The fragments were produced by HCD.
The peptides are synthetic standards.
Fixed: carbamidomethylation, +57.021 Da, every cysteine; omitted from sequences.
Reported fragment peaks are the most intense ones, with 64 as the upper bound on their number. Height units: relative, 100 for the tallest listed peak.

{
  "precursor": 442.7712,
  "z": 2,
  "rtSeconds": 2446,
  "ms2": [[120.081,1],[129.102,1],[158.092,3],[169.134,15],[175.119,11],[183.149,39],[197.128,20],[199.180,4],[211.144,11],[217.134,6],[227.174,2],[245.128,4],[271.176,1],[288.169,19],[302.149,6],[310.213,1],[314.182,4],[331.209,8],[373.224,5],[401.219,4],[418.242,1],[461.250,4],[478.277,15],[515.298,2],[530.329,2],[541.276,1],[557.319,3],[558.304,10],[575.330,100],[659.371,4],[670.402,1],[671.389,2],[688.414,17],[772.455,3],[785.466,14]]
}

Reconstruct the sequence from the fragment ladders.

The precursor ion (m/z 442.7712, charge 2+) has a neutral mass of 883.528 Da.

The y ions, taken from the C-terminus, build up from water plus a proton (19.018):
y1 175.119: +156.101 = R
y(n) 331.209: +156.090 = perhaps R, or G + V (order unknown)
y(n) 478.277: +147.068 = F
y(n) 575.330: +97.053 = P
y(n) 688.414: +113.084 = L/I
y(n) 785.466: +97.052 = P
Going from the last y ion to the whole peptide (MH+): 99.07 = V

Starting from a proton (1.007), the b series reads from the N-terminus:
b2 197.128: +196.121 = perhaps P + V (order unknown)
b3 310.213: +113.085 = L/I

Putting the steps together: VPLPF[156.090]R. This is not a full sequence. Any L could be I.

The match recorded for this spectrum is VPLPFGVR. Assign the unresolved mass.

GV accounts for the 156.090 gap (calc. 156.090).
Calculated mass 883.528 Da; observed 883.528 Da.

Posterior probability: 0.99
Peaks accounted for:
ion	m/z
y5	575.33
int PL-CO	183.15
b2	197.13
y5++	288.17
y6	688.41
a2	169.13
y4	478.28
y7	785.47
int PL	211.14
y1	175.12
y5-NH3	558.30
y3	331.21
int PF-CO	217.13
int PFG	302.15
int PFGV	401.22
y4-NH3	461.25
y3-NH3	314.18
int PF	245.13
y1-NH3	158.09
y6-NH3	671.39
b3	310.21
Imm-F	120.08